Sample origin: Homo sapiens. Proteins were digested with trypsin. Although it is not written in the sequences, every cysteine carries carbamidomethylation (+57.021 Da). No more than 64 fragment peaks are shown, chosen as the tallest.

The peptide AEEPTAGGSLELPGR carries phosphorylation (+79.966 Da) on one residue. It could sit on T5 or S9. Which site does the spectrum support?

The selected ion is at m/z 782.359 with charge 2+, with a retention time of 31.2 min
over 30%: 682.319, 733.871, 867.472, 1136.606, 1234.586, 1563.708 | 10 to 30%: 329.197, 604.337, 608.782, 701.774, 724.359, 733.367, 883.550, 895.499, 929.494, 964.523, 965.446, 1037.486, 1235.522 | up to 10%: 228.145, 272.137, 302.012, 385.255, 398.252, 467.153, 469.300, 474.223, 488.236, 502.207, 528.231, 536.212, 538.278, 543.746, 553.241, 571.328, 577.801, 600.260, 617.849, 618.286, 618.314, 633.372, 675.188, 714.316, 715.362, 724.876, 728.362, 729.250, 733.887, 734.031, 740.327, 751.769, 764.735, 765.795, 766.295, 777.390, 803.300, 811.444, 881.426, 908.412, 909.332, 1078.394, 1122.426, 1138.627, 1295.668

The modification is assigned to S9: AEEPTAGGS(ph)LELPGR. Localization to S9 is in line with b5 at 528.231 and y9 at 965.446; localization to T5 is not.

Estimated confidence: 99%
Assigned peaks: y3 (329.197) | int(GS(ph)LE) (467.153) | y9-H2O++ (474.223) | b5 (528.231) | y13++ (682.319) | prec-H3PO4++ (733.367) | prec-H3PO4++ isotope (733.871) | y9-H3PO4 (867.472) | y9 (965.446) | y12-H3PO4 (1136.606) | y12 (1234.586) | b12 (1235.522) | prec (1563.708)